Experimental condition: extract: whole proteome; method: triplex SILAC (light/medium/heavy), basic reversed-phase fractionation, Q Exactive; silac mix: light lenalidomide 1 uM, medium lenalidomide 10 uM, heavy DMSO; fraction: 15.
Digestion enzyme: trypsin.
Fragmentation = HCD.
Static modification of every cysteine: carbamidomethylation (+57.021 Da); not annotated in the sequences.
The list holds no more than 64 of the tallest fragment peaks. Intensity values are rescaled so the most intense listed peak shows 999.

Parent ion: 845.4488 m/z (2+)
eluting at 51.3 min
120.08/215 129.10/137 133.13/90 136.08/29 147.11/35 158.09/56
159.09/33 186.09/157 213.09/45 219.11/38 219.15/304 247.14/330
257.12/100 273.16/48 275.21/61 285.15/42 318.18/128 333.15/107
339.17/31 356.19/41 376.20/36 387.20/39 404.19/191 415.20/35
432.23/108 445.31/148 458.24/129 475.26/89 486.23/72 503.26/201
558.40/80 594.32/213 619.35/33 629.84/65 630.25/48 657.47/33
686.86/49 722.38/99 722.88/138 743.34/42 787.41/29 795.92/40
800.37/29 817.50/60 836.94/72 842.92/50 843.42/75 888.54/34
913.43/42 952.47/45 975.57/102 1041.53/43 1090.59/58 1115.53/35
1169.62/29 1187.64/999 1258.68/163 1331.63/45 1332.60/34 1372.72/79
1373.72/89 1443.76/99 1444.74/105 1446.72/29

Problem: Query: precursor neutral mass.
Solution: 1688.883 Da, which is the difference m/z − 1.00728 multiplied by 2.

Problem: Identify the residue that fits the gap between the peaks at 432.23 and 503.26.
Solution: Observed 71.03, residue mass 71.04, matched to alanine (A).

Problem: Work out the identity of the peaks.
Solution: y1 (147.11); y2 (275.21); y4 (445.31); y5 (558.40); y6 (657.47); y7 (817.50); y8 (888.54); y9 (975.57); y10 (1090.59); y11 (1187.64); y11(2+) (594.32); y12 (1258.68); y12(2+) (629.84); y13 (1372.72); y13(2+) (686.86); y14 (1443.76); y14(2+) (722.38); y15(2+) (795.92); b2 (247.14); b3 (318.18); b4 (432.23); b5 (503.26); y1-H2O (129.10); y11-H2O (1169.62); y15-NH3(2+) (787.41); b4-NH3 (415.20); b5-NH3 (486.23); a2 (219.15); a5 (475.26); p-NH3(2+) (836.94); int. AN-CO (158.09); int. AN (186.09); int. PD (213.09); int. FA (219.11); int. ANA (257.12); int. FAN (333.15); int. FANA (404.19); int. PDSACV (630.25); immonium F (120.08); y14(2+) 13C (722.88); y13 13C (1373.72)

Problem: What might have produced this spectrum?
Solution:
  VFANAPDSACVIGLKK, secure, 99%

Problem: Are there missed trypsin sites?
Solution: Uncut after K15; total 1.

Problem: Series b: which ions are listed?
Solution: b2, b3, b4 and b5.

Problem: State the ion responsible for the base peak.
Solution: Ion: y11. m/z: 1187.64. Corresponds to the last 11 residues (PDSACVIGLKK), charge 1+.

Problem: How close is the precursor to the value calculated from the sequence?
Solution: Referenced to the computed m/z of 845.4533, the error is -5.3 ppm.